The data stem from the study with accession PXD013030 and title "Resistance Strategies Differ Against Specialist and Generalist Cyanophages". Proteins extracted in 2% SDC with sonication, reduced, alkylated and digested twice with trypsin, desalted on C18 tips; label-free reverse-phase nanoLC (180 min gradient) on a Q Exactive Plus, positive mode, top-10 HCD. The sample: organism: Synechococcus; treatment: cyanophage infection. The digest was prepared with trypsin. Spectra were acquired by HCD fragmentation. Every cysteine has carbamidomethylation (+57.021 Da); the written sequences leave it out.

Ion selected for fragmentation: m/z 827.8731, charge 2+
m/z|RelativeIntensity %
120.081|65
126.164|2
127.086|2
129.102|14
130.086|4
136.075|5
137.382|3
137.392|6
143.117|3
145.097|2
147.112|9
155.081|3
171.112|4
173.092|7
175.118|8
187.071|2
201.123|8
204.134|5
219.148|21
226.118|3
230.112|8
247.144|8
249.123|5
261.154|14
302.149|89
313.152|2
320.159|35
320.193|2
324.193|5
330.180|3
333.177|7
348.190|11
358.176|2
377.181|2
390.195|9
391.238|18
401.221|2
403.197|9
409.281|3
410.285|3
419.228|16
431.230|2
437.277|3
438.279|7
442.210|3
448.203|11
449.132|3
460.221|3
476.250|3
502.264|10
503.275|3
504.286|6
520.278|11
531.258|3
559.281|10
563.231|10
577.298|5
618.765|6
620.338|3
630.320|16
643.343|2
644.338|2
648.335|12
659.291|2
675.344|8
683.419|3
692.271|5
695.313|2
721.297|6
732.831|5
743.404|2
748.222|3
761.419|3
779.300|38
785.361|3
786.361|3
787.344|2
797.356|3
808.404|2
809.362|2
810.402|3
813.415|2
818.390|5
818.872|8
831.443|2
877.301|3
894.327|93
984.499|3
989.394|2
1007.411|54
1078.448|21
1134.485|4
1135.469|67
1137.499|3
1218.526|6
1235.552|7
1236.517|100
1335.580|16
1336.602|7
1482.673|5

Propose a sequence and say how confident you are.
ATFVTGAIN(deam)SEDDADK, very strong, 99%

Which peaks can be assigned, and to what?
y1+ 147.112, y3+ 333.177, y4+ 448.203, y5+ 563.231, y6+ 692.271, y7+ 779.300, y8+ 894.327, y9+ 1007.411, y10+ 1078.448, y11+ 1135.469, y12+ 1236.517, y12++ 618.765, y13+ 1335.580, y14+ 1482.673, b2+ 173.092, b3+ 320.159, b4+ 419.228, b5+ 520.278, b6+ 577.298, b7+ 648.335, b8+ 761.419, y1-H2O+ 129.102, y1-NH3+ 130.086, y8-NH3+ 877.301, y9-H2O+ 989.394, y12-H2O+ 1218.526, y13-H2O++ 659.291, y14-H2O++ 732.831, b2-H2O+ 155.081, b3-H2O+ 302.149, b4-H2O+ 401.221, b5-H2O+ 502.264, b6-H2O+ 559.281, b7-H2O+ 630.320, b8-H2O+ 743.404, a2+ 145.097, a7+ 620.338, p-H2O++ 818.872, internal DA 187.071, internal VT 201.123, internal FV-CO 219.148, internal TGA 230.112, internal FV 247.144, internal TF 249.123, internal TFV-H2O 330.180, internal TFV 348.190, immonium F 120.081